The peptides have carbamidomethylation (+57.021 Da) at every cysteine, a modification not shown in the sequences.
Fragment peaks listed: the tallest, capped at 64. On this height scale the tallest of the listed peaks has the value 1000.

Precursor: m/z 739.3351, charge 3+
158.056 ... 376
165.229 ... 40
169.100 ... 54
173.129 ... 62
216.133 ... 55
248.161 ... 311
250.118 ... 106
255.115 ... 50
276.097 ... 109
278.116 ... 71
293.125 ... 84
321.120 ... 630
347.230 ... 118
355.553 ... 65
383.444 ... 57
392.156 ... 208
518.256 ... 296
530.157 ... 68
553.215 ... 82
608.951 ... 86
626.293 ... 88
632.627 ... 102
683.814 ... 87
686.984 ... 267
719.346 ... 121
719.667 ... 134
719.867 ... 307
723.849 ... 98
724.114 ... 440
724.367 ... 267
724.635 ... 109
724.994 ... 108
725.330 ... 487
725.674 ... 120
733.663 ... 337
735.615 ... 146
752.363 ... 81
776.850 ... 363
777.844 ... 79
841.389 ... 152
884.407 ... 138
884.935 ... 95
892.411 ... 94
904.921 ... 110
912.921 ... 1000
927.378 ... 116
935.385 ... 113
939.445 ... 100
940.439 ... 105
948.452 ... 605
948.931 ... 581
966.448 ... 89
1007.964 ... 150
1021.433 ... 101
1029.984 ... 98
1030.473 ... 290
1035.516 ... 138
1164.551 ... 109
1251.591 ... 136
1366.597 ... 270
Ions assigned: y2 = 248.161 | y3 = 347.230 | y9 = 1035.516 | y9^2+ = 518.256 | y10 = 1164.551 | y11 = 1251.591 | y11^2+ = 626.293 | y12 = 1366.597 | y12^2+ = 683.814 | y13^2+ = 776.850 | y15^2+ = 884.407 | y16^2+ = 912.921 | y16^3+ = 608.951 | y17^2+ = 948.452 | y17^3+ = 632.627 | y18^2+ = 1029.984 | y18^3+ = 686.984 | b1 = 158.056 | b2 = 321.120 | b3 = 392.156 | b16^2+ = 935.385 | y17-18^2+ = 939.445 | a2 = 293.125 | prec-17^3+ = 733.663 | SK internal = 216.133
Suggested sequence: (carb)-NYAGSKWDSESNSERDVTK, probability 0.99
Modifications: carbamylation on the N-terminus; Chemical formula: C91H138N28O37; Precursor error: +2.6 ppm; Matched intensity: 54%; Bonds covered: 11 of 18; Precursor neutral mass: 2214.983 Da

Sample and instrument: The sample was sourced from Homo sapiens. The sample: strain: U2OS; treatment: hydroxyurea; time: 2 h; extract: His10-SUMO-2 conjugate purification (denaturing). Protease: trypsin. Fragmentation = HCD.